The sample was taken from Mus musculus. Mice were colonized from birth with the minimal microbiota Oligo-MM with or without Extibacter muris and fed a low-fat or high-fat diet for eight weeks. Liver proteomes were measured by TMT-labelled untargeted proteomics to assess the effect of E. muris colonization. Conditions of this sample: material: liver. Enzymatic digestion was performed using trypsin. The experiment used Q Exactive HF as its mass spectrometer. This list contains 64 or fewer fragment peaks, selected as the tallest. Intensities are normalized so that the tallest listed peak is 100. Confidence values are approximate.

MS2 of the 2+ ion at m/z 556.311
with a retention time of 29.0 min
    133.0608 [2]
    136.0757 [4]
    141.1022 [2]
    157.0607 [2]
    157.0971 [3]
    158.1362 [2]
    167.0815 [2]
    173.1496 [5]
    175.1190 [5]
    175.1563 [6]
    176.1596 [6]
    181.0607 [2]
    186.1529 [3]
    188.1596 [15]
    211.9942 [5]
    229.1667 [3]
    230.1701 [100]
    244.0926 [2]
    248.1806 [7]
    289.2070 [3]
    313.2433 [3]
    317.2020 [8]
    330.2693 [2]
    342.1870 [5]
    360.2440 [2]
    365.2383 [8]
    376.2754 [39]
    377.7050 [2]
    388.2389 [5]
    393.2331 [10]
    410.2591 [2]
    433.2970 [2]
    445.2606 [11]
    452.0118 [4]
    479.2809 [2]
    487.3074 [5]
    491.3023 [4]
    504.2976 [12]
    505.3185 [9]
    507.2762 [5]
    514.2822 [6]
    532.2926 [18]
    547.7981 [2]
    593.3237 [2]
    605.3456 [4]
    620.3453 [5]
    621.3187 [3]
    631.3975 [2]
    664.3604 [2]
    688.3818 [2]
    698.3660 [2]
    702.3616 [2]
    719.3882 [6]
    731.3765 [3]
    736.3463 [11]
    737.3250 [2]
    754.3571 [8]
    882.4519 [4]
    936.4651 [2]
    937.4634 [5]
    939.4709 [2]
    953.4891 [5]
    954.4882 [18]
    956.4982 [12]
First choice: [TMT6plex]-SGSMSGK[TMT6plex] (good)
Formula: C40[13C]8H84N10[15N]2O15S; Explained intensity: 37%; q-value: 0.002; Protein: Inter alpha-trypsin inhibitor, heavy chain 4 (Itih4, A6X935); Protein positions: 282-288; Taxon: Mus musculus; Neutral mass: 1110.607 Da; Stretches of unproven order: G2-S5
Identified fragments:
- tag ion, 230.1701
- a1, 289.2070
- b1, 317.2020
- y1, 376.2754
- y2, 433.2970
- precursor-NH3²⁺, 547.7981
- b6, 736.3463